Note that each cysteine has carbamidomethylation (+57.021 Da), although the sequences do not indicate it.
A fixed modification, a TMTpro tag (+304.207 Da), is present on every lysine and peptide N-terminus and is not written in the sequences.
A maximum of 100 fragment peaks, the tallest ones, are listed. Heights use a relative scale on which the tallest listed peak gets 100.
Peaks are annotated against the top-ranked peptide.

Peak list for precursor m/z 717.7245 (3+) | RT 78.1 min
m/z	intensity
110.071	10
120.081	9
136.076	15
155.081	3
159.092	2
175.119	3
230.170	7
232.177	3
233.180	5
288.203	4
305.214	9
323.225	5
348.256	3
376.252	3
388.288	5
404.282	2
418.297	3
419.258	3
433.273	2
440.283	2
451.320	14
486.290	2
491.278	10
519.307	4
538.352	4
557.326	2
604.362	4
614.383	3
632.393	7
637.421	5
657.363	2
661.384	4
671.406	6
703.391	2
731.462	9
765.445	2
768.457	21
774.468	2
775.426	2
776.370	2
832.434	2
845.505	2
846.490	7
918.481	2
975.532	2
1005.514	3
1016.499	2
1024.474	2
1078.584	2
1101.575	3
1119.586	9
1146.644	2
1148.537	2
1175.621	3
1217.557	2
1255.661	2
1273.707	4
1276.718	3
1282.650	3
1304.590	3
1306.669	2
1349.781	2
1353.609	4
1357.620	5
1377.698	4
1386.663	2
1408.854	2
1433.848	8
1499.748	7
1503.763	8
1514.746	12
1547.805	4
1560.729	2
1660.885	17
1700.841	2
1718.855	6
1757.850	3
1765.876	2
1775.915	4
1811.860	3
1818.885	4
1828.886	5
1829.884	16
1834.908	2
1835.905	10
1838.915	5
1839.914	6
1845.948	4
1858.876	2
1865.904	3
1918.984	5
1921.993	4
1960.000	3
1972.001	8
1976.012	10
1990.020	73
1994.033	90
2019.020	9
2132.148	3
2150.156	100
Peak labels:
y(1) +K	451.320
y(2) +S	538.352
y(3) +V	637.421
y(6) +GSD(na)	918.481
y(7) +S	1005.514
y(9) +GI	1175.621
y(10) +M	1306.669
y(11) +A	1377.698
y(13) +GI	1547.805
y(14) +I	1660.885
y(15) +D	1775.915
b(1) +A	376.252
b(2) +D	491.278
b(3) +I	604.362
b(4) +G	661.384
b(5) +I	774.468
b(6) +A	845.505
b(9) +MGI	1146.644
b(13)	1514.746
b(15) +VS	1700.841
y(8)-NH3	1101.575
a(1)	348.256
whole tag	305.214
First choice: ADIGIAMGISGSDVSK with a sodium ion in place of a proton (+21.982 Da); the site is not settled - probable
Neutral mass: 2150.152 Da

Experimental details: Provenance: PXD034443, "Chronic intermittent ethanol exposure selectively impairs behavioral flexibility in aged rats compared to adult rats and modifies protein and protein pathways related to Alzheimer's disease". The sample under study is from Rattus norvegicus. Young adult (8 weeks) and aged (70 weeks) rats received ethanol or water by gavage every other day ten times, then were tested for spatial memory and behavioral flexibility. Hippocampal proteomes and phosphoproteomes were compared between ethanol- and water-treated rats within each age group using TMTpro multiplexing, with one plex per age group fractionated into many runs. Experimental condition: material: hippocampus; time: aged (70 weeks old at start); tmt mix: ethanol gavage and water gavage rats; fraction: 17. The digestion used trypsin. What were the spectra measured on? Q Exactive HF.